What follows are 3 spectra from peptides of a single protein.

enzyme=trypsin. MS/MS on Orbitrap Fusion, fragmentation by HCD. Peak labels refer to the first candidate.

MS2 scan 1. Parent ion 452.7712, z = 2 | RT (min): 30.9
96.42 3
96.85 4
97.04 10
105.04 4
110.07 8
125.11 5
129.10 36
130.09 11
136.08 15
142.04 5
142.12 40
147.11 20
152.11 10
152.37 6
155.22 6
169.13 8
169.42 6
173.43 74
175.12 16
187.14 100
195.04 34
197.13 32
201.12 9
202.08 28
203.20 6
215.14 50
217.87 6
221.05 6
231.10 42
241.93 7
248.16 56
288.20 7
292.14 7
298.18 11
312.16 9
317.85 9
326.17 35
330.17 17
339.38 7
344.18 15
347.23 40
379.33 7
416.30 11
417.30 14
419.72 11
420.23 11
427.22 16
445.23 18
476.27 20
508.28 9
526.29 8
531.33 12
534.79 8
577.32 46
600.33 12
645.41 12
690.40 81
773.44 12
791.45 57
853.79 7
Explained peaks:
147.11 → y1
248.16 → y2
347.23 → y3
476.27 → y4
577.32 → y5
690.40 → y6
791.45 → y7
215.14 → b2
129.10 → y1-H2O
130.09 → y1-NH3
773.44 → y7-H2O
197.13 → b2-H2O
187.14 → a2
201.12 → internal VT
231.10 → internal TE
312.16 → internal TEV-H2O
326.17 → internal LTE-H2O
330.17 → internal TEV
344.18 → internal LTE
445.23 → internal TLTE
Top candidate: ITLTEVTK (confidence 0.99)

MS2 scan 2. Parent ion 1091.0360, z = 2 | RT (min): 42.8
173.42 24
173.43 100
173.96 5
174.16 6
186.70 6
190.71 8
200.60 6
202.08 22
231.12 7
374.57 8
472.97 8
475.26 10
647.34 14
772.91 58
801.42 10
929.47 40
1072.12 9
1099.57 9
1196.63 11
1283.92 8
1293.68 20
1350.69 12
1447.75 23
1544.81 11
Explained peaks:
475.26 → y4
929.47 → y8
1099.57 → y10
1196.63 → y11
1293.68 → y12
647.34 → y12^2+
1350.69 → y13
1447.75 → y14
1544.81 → y15
772.91 → y15^2+
801.42 → y16^2+
231.12 → b2
Top candidate: MVDSFGPPGPPGIPEIDNVSR (confidence 0.99)

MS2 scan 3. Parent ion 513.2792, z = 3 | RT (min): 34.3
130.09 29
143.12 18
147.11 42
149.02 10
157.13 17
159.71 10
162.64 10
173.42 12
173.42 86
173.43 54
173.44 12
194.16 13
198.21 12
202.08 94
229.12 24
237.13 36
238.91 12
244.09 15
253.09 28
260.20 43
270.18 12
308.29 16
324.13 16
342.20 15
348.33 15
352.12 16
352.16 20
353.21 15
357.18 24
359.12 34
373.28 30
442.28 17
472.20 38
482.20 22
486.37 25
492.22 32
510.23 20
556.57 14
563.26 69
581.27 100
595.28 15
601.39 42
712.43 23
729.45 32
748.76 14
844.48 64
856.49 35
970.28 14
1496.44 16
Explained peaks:
147.11 → y1
260.20 → y2
373.28 → y3
486.37 → y4
601.39 → y5
729.45 → y6
844.48 → y7
237.13 → b2
352.16 → b3
510.23 → b5
581.27 → b6
130.09 → y1-NH3
712.43 → y6-NH3
492.22 → b5-H2O
563.26 → b6-H2O
229.12 → internal LD
244.09 → internal DQ
253.09 → internal HD
324.13 → internal HDA
342.20 → internal DLL
357.18 → internal LDQ
359.12 → internal DQD
472.20 → internal LDQD
Top candidate: VHDASALDQDLLIK (confidence 0.99)

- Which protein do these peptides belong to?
  Titin isoform X1 (ttn.2, A0A1S3PNJ9, Salmo salar).